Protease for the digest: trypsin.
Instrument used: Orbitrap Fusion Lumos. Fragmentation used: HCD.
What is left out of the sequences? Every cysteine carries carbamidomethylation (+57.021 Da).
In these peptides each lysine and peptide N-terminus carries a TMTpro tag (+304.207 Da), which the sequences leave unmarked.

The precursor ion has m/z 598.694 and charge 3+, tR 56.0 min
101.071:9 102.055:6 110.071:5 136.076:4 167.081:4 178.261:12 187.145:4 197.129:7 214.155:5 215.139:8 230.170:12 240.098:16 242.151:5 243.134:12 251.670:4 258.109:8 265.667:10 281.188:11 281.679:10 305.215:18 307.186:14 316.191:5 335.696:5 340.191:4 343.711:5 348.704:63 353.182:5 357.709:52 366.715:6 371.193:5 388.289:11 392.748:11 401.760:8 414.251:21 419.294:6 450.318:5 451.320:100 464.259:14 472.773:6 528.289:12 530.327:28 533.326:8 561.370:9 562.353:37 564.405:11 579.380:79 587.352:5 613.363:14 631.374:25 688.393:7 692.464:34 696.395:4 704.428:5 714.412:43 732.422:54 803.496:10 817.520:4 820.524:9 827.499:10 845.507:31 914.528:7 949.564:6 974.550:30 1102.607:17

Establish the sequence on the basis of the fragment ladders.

The precursor at m/z 598.694, charge 3+, has a neutral mass of 1793.060 Da.

Take water plus a proton (19.018) as the start and read the y series from the C-terminus:
y1 451.320: +432.302 = K(+304.21)
y2 579.380: +128.060 = Q
y3 692.464: +113.084 = L/I
y4 820.524: +128.060 = Q
y5 949.564: +129.040 = E
Remaining mass between the last y ion and MH+: 844.50 = a gap, left open

b fragments, read from the N-terminus, starting with one proton (1.007):
b2 530.327: +529.320 = perhaps P + Q, after taking off the terminal +304.21 (order unknown)
b3 631.374: +101.047 = T
b4 732.422: +101.048 = T
b5 845.507: +113.085 = L/I
b6 974.550: +129.043 = E
b7 1102.607: +128.057 = Q
From the last b ion to the whole peptide (MH+ - H2O): 673.45 = a gap, left open

From these steps alone: [529.320]TTLEQLQK. Each L may be isoleucine.

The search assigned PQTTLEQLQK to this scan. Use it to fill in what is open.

The gap of 529.320 is [+304.2071]-PQ, calculated 529.318.
Calculated mass 1793.054 Da; observed 1793.060 Da.

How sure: 0.99
Fragment assignments: {"451.32": "y1", "579.38": "y2", "692.46": "y3", "820.52": "y4", "949.56": "y5", "530.33": "b2", "631.37": "b3", "732.42": "b4", "845.51": "b5", "974.55": "b6", "1102.61": "b7", "561.37": "y2-H2O", "562.35": "y2-NH3", "281.68": "y2-NH3 2+", "803.50": "y4-NH3", "688.39": "y9-NH3 2+", "613.36": "b3-H2O", "714.41": "b4-H2O", "827.50": "b5-H2O", "704.43": "a4", "187.15": "int(TL-CO)", "197.13": "int(TL-H2O)", "214.16": "int(QL-CO)", "215.14": "int(TL)", "240.10": "int(EQ-H2O)", "242.15": "int(QL)", "243.13": "int(LE)", "258.11": "int(EQ)", "353.18": "int(LEQ-H2O)", "371.19": "int(LEQ)", "101.07": "imm Q", "102.06": "imm E", "305.22": "intact tag"}